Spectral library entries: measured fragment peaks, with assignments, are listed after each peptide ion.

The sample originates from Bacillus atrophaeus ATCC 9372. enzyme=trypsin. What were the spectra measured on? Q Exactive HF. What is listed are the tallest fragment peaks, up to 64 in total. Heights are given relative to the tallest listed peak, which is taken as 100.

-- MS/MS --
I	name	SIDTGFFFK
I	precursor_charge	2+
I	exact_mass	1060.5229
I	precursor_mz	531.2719
| No. | mass/charge | int | ion |
| ----- | ----- | ----- | ----- |
| 1 | 82.705 | 5 |  |
| 2 | 84.045 | 12 |  |
| 3 | 84.081 | 24 | imm. K-NH3 |
| 4 | 86.097 | 86 | imm. L/I |
| 5 | 87.056 | 5 |  |
| 6 | 94.381 | 5 |  |
| 7 | 99.547 | 5 |  |
| 8 | 100.531 | 5 |  |
| 9 | 102.055 | 11 |  |
| 10 | 110.071 | 15 |  |
| 11 | 120.081 | 28 | imm. F |
| 12 | 120.734 | 5 |  |
| 13 | 129.102 | 29 | y1-H2O+ |
| 14 | 130.065 | 8 |  |
| 15 | 130.085 | 9 | y1-NH3+ |
| 16 | 136.075 | 12 |  |
| 17 | 147.112 | 12 | y1+ |
| 18 | 159.091 | 9 |  |
| 19 | 171.147 | 6 |  |
| 20 | 173.128 | 100 | a2+ |
| 21 | 175.119 | 14 |  |
| 22 | 187.144 | 9 |  |
| 23 | 201.123 | 19 | b2+ |
| 24 | 215.139 | 7 |  |
| 25 | 288.204 | 6 |  |
| 26 | 294.180 | 8 | y2+ |
| 27 | 307.148 | 5 |  |
| 28 | 334.818 | 5 |  |
| 29 | 441.249 | 11 | y3+ |
| 30 | 589.769 | 6 |  |
| 31 | 645.345 | 11 | y5+ |
| 32 | 686.787 | 5 |  |
| 33 | 695.467 | 5 |  |
| 34 | 711.391 | 7 |  |
| 35 | 746.397 | 10 | y6+ |
| 36 | 794.427 | 7 |  |
| 37 | 861.409 | 30 | y7+ |
| 38 | 862.428 | 7 |  |
Confidence: 0.90

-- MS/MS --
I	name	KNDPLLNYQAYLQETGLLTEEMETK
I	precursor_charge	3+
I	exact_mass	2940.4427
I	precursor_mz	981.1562
| No. | mass/charge | int | ion |
| ----- | ----- | ----- | ----- |
| 1 | 235.107 | 8 | internal AY |
| 2 | 242.148 | 16 | internal LQ |
| 3 | 248.160 | 26 | y2+ |
| 4 | 258.107 | 18 | internal QE |
| 5 | 278.112 | 14 | internal NY |
| 6 | 292.128 | 13 | internal YQ |
| 7 | 341.143 | 7 | b3-NH3+ |
| 8 | 358.171 | 18 | b3+ |
| 9 | 359.195 | 16 | y3-H2O+ |
| 10 | 363.164 | 10 | internal YQA |
| 11 | 377.203 | 11 | y3+ |
| 12 | 391.197 | 8 | internal LNY |
| 13 | 406.173 | 11 | internal NYQ |
| 14 | 504.237 | 7 |  |
| 15 | 508.243 | 28 | y4+ |
| 16 | 568.310 | 16 | b5+ |
| 17 | 569.306 | 8 |  |
| 18 | 579.304 | 16 | b10++ |
| 19 | 619.274 | 7 | y5-H2O+ |
| 20 | 637.282 | 29 | y5+ |
| 21 | 638.297 | 10 |  |
| 22 | 640.273 | 8 |  |
| 23 | 652.322 | 9 | b11-NH3++ |
| 24 | 660.828 | 10 | b11++ |
| 25 | 681.396 | 29 | b6+ |
| 26 | 717.369 | 13 | b12++ |
| 27 | 745.849 | 9 | y13-H2O++ |
| 28 | 746.355 | 11 | y13-H2O++ isotope |
| 29 | 766.322 | 33 | y6+ |
| 30 | 778.408 | 9 | b7-NH3+ |
| 31 | 795.436 | 19 | b7+ |
| 32 | 845.923 | 12 | b14++ |
| 33 | 867.375 | 100 | y7+ |
| 34 | 915.954 | 8 | b16-H2O++ |
| 35 | 925.455 | 7 |  |
| 36 | 958.497 | 16 | b8+ |
| 37 | 959.488 | 10 |  |
| 38 | 1004.478 | 8 |  |
| 39 | 1086.556 | 18 | b9+ |
| 40 | 1087.537 | 15 |  |
| 41 | 1093.541 | 32 | y9+ |
| 42 | 1132.553 | 7 | y10-H2O+ |
| 43 | 1140.555 | 7 | b10-NH3+ |
| 44 | 1150.564 | 95 | y10+ |
| 45 | 1153.553 | 8 |  |
| 46 | 1157.594 | 40 | b10+ |
| 47 | 1170.578 | 7 |  |
| 48 | 1219.620 | 10 |  |
| 49 | 1234.601 | 9 |  |
| 50 | 1251.611 | 69 | y11+ |
| 51 | 1303.633 | 9 | b11-NH3+ |
| 52 | 1304.594 | 7 |  |
| 53 | 1320.656 | 43 | b11+ |
| 54 | 1362.662 | 19 |  |
| 55 | 1363.633 | 10 | y12-NH3+ |
| 56 | 1380.661 | 52 | y12+ |
| 57 | 1416.692 | 9 |  |
| 58 | 1433.744 | 30 | b12+ |
| 59 | 1473.666 | 9 |  |
| 60 | 1491.682 | 27 | y13-NH3+ |
| 61 | 1508.710 | 21 | y13+ |
| 62 | 1561.776 | 7 |  |
| 63 | 1621.774 | 13 |  |
| 64 | 1623.800 | 7 |  |
Confidence: 0.99

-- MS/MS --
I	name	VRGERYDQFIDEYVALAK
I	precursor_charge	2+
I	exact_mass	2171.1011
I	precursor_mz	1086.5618
| No. | mass/charge | int | ion |
| ----- | ----- | ----- | ----- |
| 1 | 158.976 | 10 |  |
| 2 | 172.357 | 10 |  |
| 3 | 192.280 | 10 |  |
| 4 | 198.439 | 9 |  |
| 5 | 249.525 | 12 |  |
| 6 | 303.427 | 17 |  |
| 7 | 402.270 | 13 | y4+ |
| 8 | 442.237 | 14 | b4+ |
| 9 | 598.333 | 12 | b5+ |
| 10 | 690.341 | 30 | b11++ |
| 11 | 793.452 | 57 | y7+ |
| 12 | 836.384 | 12 | b13++ |
| 13 | 859.401 | 12 | b7-NH3+ |
| 14 | 876.428 | 74 | b7+ |
| 15 | 885.929 | 17 | b14++ |
| 16 | 921.444 | 32 | b15++ |
| 17 | 977.984 | 40 | b16++ |
| 18 | 1013.494 | 26 | b17++ |
| 19 | 1014.008 | 39 |  |
| 20 | 1022.510 | 83 |  |
| 21 | 1041.445 | 13 |  |
| 22 | 1069.030 | 19 |  |
| 23 | 1077.557 | 39 | p-H2O++ |
| 24 | 1078.047 | 100 | p-NH3++ |
| 25 | 1279.670 | 17 | y11-NH3+ |
| 26 | 1296.670 | 37 | y11+ |
| 27 | 1379.661 | 43 | b11+ |
| 28 | 1381.640 | 13 |  |
| 29 | 1923.258 | 14 |  |
Confidence: 0.99